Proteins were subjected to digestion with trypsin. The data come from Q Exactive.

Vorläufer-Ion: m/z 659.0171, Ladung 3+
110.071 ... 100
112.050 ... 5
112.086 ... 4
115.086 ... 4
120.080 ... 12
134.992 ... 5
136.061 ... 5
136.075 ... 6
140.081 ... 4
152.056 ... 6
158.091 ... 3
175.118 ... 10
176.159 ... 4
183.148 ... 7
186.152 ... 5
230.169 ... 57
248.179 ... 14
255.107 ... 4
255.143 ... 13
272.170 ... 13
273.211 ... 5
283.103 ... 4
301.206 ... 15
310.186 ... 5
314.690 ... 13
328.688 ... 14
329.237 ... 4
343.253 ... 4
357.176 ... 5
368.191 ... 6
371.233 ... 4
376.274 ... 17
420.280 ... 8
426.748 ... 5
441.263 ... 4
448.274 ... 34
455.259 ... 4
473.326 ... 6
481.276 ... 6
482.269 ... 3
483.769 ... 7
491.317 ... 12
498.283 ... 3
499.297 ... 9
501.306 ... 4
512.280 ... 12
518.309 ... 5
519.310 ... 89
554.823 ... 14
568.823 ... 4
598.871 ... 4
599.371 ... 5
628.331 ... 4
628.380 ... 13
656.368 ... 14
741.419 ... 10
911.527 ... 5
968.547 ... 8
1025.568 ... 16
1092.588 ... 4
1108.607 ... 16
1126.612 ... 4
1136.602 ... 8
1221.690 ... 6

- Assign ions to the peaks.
    175.118 y_1+ +R
  272.170 y_2+ +P
  499.297 y_4+ +NI
  628.331 y_5+ +E
  741.419 y_6+ +L
  911.527 y_8+ +GL
  968.547 y_9+ +G
  1025.568 y_10+ +G
  301.206 b_1+ +[TMT6plex]-A
  448.274 b_2+ +F
  519.310 b_3+ +A
  656.368 b_4+ +H
  328.688 b_4++
  158.091 y_1-NH3+
  255.143 y_2-NH3+
  482.269 y_4-NH3+
  1108.607 y_11-H3PO4+
  1221.690 y_12-H3PO4+
  426.748 b_6-H3PO4++
  455.259 b_7-H3PO4++
  483.769 b_8-H3PO4++
  512.280 b_9-H3PO4++
  568.823 b_10-H3PO4++
  273.211 a_1+
  420.280 a_2+
  491.317 a_3+
  357.176 int(LEN)
  110.071 immonium H
  112.086 immonium R-NH3
  120.080 immonium F
  230.169 whole tag

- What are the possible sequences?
  [TMT6plex]-AFAHIT[Phospho]GGGLLENIPR (almost certain)

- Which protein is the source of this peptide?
  Trifunctional purine biosynthetic protein adenosine-3 (GART, P22102), residues 677 to 692.

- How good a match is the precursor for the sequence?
  Theoretical m/z = 659.0170, thus error = +0.2 ppm.

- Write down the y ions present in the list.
  y1, y2, y4, y5, y6, y8, y9 and y10.